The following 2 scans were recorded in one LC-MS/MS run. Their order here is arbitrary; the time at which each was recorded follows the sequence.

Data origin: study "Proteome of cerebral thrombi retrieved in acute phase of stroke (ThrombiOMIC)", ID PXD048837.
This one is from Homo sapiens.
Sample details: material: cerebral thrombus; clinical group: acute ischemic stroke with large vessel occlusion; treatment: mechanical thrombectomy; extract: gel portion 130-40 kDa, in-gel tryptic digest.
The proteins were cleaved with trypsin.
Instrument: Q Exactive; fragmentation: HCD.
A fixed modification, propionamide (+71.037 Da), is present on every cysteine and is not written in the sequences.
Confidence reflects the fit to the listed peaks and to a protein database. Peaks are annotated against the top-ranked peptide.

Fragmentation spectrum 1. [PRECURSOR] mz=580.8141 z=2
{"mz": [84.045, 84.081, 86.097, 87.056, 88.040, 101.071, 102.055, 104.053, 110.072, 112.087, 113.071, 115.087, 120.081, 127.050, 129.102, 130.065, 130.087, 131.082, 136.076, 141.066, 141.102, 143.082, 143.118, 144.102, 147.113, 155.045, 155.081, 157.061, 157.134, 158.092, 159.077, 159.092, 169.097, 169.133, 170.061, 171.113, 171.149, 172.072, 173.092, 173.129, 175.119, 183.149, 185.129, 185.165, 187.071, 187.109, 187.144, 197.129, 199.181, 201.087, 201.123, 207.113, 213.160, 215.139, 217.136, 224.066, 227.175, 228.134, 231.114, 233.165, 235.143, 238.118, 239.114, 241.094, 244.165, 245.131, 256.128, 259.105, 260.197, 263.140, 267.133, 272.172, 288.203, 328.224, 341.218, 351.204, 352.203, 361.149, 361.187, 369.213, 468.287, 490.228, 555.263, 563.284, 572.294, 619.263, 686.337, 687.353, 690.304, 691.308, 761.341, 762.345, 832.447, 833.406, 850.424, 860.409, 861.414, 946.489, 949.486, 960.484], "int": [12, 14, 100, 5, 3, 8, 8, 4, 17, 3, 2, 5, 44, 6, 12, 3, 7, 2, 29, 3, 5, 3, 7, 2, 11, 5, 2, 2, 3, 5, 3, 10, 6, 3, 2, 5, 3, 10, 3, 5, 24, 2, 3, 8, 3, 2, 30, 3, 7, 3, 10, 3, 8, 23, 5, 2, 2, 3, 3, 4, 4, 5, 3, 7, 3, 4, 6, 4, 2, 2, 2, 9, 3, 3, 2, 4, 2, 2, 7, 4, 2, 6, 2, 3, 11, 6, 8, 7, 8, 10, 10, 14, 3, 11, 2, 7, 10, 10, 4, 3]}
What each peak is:
y(1): 175.119
y(4): 572.294
y(5): 686.337
y(6): 833.406
y(7): 946.489
b(2): 215.139
b(3): 328.224
y(1)-NH3: 158.092
y(4)-NH3: 555.263
b(2)-H2O: 197.129
a(2): 187.144
imm(L/I): 86.097
imm(N): 87.056
imm(R-NH3): 112.087
imm(F): 120.081
imm(W): 159.092
Proposed sequence: TLLFNPWNR
Certainty: 0.98
RT: 26.7 min

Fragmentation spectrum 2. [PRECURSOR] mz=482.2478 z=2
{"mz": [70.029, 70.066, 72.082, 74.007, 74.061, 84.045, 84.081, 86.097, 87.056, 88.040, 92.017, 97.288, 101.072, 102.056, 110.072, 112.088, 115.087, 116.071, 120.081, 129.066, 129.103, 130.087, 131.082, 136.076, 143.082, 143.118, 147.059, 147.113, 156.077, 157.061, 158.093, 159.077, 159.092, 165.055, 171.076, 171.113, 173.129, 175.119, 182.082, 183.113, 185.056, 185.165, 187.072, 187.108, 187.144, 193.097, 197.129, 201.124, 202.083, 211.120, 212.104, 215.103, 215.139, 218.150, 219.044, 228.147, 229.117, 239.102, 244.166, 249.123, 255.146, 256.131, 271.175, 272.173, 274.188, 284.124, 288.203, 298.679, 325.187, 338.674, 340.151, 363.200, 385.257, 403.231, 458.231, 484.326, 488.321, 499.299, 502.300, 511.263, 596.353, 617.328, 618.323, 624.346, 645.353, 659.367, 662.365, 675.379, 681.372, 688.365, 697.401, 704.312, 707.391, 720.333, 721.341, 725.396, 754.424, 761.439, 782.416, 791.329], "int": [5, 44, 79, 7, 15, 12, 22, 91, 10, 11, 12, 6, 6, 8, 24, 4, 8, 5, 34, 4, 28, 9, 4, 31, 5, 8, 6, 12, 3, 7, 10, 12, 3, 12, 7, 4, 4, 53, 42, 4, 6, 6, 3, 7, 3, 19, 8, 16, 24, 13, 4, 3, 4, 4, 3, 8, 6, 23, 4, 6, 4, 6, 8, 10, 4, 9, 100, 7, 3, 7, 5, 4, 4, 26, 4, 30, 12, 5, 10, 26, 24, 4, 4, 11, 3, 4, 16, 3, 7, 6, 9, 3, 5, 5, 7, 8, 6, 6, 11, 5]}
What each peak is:
y(1): 182.082
y(2): 239.102
y(3): 340.151
b(2): 228.147
b(5): 511.263
b(5) 2+: 256.131
b(6): 624.346
b(7): 725.396
b(7) 2+: 363.200
b(8): 782.416
b(2)-NH3: 211.120
b(7)-H2O: 707.391
a(6): 596.353
a(7): 697.401
a(8): 754.424
internal PGE: 284.124
imm(P): 70.066
imm(T): 74.061
imm(E-H2O): 84.045
imm(L/I): 86.097
imm(E): 102.056
imm(R-NH3): 112.088
imm(Y): 136.076
Proposed sequence: ARPGEITGY
Certainty: 0.95
RT: 12.1 min